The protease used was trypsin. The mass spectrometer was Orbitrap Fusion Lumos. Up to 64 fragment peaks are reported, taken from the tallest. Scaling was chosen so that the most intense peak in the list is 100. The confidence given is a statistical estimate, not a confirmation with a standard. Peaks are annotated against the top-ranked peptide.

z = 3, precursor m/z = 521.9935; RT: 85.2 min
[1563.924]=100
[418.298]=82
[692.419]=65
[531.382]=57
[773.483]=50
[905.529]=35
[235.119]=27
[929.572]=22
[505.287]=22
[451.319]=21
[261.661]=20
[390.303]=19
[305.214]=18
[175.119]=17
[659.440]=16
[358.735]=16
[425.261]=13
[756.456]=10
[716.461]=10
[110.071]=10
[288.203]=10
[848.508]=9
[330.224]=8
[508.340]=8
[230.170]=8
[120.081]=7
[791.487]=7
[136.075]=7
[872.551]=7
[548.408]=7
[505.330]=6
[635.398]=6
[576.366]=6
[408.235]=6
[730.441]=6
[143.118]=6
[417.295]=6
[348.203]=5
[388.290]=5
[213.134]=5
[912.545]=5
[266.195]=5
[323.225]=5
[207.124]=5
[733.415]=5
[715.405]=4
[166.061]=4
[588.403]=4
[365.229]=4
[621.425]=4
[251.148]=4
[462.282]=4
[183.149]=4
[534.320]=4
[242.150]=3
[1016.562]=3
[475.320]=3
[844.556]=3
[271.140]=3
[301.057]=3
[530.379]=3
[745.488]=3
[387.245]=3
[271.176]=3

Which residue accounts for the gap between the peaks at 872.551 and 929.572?
A gap of 57.021 fits glycine (G), residue mass 57.021.

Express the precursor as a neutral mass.
1562.959 Da; that is (m/z − 1.00728) times 3.

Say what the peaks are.
m/z 418.30: b1
m/z 692.42: y6
m/z 531.38: b2
m/z 773.48: b5
m/z 905.53: y9
m/z 235.12: internal PH
m/z 929.57: b7
m/z 505.29: y4-NH3
m/z 261.66: y4^2+
m/z 390.30: a1
m/z 305.21: tag ion
m/z 175.12: y1
m/z 659.44: b3
m/z 425.26: y3
m/z 756.46: b5-NH3
m/z 716.46: b4
m/z 110.07: imm(H)
m/z 288.20: y2
m/z 848.51: y8
m/z 791.49: y7
m/z 872.55: b6
m/z 635.40: y5
m/z 408.24: y3-NH3
m/z 348.20: internal IPH
m/z 213.13: y3^2+
m/z 912.55: b7-NH3
m/z 207.12: internal PH-CO
m/z 251.15: internal HI
m/z 242.15: internal LQ
m/z 1016.56: y10-NH3
m/z 844.56: a6
m/z 271.14: internal GGVG
m/z 745.49: a5
m/z 271.18: y2-NH3

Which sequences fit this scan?
(tmtpro)-ILQGGVGIPHIR
Confidence: near certain

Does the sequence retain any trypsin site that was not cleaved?
None present.

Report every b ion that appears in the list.
b1, b2, b3, b4, b5, b6 and b7.

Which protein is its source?
Casein kinase I isoform alpha (Csnk1a1, Q8BK63), residues 66 to 77.